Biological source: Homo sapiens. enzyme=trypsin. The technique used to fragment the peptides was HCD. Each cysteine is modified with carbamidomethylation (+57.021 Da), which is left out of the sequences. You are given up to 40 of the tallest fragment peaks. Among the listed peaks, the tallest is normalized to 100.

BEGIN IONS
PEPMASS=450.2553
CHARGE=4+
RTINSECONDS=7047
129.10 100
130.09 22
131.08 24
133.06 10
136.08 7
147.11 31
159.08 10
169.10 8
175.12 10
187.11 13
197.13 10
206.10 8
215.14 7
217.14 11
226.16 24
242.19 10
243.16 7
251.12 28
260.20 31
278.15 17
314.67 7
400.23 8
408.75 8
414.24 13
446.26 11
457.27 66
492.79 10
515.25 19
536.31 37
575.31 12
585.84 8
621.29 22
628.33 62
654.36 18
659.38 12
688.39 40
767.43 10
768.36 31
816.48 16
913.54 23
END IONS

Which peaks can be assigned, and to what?
y1-H2O at 129.10, y1-NH3 at 130.09, internal-SA-CO at 131.08, y1 at 147.11, internal-SA at 159.08, internal-AP at 169.10, internal-VS at 187.11, internal-PK at 226.16, b2 at 242.19, y2 at 260.20, b6²⁺ at 314.67, y7²⁺ at 408.75, b4 at 414.24, y4 at 446.26, y8²⁺ at 457.27, y9²⁺ at 492.79, y10²⁺ at 536.31, y5 at 575.31, y11²⁺ at 585.84, b6 at 628.33, y6 at 688.39, y7 at 816.48, y8 at 913.54

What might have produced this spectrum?
IKGDVDVSAPKLEGELK (almost certain, 99%)